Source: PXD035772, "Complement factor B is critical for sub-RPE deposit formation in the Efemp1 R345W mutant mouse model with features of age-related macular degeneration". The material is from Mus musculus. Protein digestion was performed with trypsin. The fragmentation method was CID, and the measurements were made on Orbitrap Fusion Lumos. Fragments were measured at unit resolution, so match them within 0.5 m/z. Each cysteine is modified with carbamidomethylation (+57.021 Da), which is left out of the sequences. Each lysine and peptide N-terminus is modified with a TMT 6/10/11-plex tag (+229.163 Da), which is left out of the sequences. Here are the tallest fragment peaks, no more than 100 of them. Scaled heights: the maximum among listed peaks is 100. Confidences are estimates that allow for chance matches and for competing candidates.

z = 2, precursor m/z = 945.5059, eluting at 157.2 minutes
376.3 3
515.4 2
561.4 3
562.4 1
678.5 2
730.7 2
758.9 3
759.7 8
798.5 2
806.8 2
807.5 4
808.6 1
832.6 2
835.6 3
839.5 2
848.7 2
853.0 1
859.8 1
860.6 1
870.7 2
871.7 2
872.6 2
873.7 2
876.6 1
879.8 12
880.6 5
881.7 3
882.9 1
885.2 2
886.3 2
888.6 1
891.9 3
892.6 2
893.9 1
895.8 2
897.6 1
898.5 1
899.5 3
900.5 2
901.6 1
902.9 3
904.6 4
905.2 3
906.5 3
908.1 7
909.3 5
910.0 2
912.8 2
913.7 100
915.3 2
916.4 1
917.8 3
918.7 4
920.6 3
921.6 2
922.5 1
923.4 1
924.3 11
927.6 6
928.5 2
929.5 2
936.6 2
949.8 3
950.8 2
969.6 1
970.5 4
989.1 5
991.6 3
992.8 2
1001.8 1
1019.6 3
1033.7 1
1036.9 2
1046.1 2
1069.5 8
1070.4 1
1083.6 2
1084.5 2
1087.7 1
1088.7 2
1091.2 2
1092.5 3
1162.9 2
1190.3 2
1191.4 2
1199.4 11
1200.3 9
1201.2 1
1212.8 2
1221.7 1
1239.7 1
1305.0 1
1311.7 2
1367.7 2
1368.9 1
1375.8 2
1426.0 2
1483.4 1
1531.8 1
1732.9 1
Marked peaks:
m/z 376.3: y1 +K
m/z 899.5: y5
m/z 970.5: y6 +A
m/z 1083.6: y7 +L
m/z 1375.8: y9 +YE
m/z 807.5: b5
m/z 920.6: b6 +L
m/z 991.6: b7 +A
m/z 1092.5: b8 +T
m/z 808.6: b5 M+1
m/z 921.6: b6 M+1
m/z 1084.5: y7 M+1
First choice: EGVYELATFQM(ox)K
Chance of being right: 90%
Elemental formula: C80[13C]8H138N16[15N]2O25S
Error: -2.0 ppm
Matched intensity: 9%
Precursor neutral mass: 1888.997 Da